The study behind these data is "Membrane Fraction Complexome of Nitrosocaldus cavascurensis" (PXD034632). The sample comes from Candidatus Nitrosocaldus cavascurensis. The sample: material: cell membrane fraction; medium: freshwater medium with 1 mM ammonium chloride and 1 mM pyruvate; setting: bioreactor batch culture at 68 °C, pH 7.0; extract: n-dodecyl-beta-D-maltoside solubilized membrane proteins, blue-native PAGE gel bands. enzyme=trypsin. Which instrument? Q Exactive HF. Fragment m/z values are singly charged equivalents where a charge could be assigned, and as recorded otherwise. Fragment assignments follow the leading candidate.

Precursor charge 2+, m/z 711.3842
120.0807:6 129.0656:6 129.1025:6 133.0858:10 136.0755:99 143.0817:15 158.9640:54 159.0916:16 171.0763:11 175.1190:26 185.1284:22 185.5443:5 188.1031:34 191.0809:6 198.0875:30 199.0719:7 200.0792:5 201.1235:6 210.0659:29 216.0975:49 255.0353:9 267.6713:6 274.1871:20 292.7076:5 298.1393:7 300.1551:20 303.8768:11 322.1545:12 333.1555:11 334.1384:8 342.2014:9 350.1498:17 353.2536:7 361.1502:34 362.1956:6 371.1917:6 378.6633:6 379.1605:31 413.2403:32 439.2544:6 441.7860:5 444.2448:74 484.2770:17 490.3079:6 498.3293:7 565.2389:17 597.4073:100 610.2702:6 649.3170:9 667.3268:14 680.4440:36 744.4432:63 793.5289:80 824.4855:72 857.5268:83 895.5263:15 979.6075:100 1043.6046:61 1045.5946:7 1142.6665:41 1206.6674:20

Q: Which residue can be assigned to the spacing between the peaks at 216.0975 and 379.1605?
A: With a residue mass of 163.0633, tyrosine (Y) matches the gap of 163.0630.

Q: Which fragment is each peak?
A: 175.1190 y1 +R, 274.1871 y2 +V, 597.4073 y5 +PLI, 744.4432 y6 +M(+15.99), 857.5268 y7 +L, 1043.6046 y8 +W, 1206.6674 y9 +Y, 216.0975 b2 +NT, 379.1605 b3 +Y, 565.2389 b4 +W, 680.4440 y6-CH4SO, 793.5289 y7-CH4SO, 979.6075 y8-CH4SO, 1142.6665 y9-CH4SO, 198.0875 b2-H2O, 199.0719 b2-NH3, 361.1502 b3-H2O, 188.1031 a2, 322.1545 YW-CO internal, 350.1498 YW internal, 610.2702 YWLM(+15.99) internal, 136.0755 Imm-Y, 159.0916 Imm-W

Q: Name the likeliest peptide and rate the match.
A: {"NTYWLM(+15.99)PLIVR": "99%"}

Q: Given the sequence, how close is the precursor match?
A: The deviation from the calculated m/z of 711.3841 is +0.1 ppm.